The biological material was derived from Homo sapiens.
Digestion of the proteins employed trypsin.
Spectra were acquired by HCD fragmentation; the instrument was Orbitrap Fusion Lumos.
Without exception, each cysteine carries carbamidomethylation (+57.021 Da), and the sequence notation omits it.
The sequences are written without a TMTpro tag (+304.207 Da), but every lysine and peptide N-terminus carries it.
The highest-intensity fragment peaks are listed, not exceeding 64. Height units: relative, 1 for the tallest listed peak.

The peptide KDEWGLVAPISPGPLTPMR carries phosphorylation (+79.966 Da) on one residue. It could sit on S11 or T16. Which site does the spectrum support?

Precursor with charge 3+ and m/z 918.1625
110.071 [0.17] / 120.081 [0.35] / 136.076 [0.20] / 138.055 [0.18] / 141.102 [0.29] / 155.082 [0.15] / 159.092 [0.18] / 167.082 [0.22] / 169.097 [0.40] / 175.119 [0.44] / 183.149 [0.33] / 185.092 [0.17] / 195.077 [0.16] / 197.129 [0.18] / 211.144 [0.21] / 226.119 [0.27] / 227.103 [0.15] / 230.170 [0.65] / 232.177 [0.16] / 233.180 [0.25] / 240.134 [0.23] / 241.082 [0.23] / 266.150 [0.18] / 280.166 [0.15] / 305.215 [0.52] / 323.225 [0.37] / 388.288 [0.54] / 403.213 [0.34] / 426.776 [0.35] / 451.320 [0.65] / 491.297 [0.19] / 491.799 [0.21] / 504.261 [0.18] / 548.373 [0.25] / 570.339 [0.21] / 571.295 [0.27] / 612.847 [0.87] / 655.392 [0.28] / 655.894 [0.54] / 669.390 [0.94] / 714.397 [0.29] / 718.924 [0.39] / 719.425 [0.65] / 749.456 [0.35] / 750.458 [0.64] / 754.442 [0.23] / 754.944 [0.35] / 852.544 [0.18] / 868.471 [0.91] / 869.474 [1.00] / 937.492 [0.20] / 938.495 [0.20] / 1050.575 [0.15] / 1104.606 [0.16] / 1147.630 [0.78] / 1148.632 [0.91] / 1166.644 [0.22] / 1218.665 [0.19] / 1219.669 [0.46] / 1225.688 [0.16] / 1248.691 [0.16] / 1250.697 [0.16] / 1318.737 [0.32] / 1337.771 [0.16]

The modified site is S11, giving KDEWGLVAPIS[Phospho]PGPLTPMR. The site that agrees with y(4) at 504.261, y(6) at 714.397 and y(8) at 868.471 is S11 and not T16.

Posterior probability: 0.99
Explained peaks: 175.119 y(1) | 403.213 y(3) | 504.261 y(4) | 714.397 y(6) | 868.471 y(8) | 852.544 b(2) | 426.776 b(2)(2+) | 491.297 b(3)(2+) | 612.847 b(5)(2+) | 1337.771 b(6) | 669.390 b(6)(2+) | 718.924 b(7)(2+) | 754.442 b(8)(2+) | 937.492 y(9)-H3PO4 | 1050.575 y(10)-H3PO4 | 1147.630 y(11)-H3PO4 | 1218.665 y(12)-H3PO4 | 1166.644 b(16)-H2O(2+) | 159.092 W immonium | 305.215 tag ion | 491.799 b(3)(2+) isotope | 719.425 b(7)(2+) isotope | 754.944 b(8)(2+) isotope | 869.474 y(8) isotope | 938.495 y(9)-H3PO4 isotope | 1148.632 y(11)-H3PO4 isotope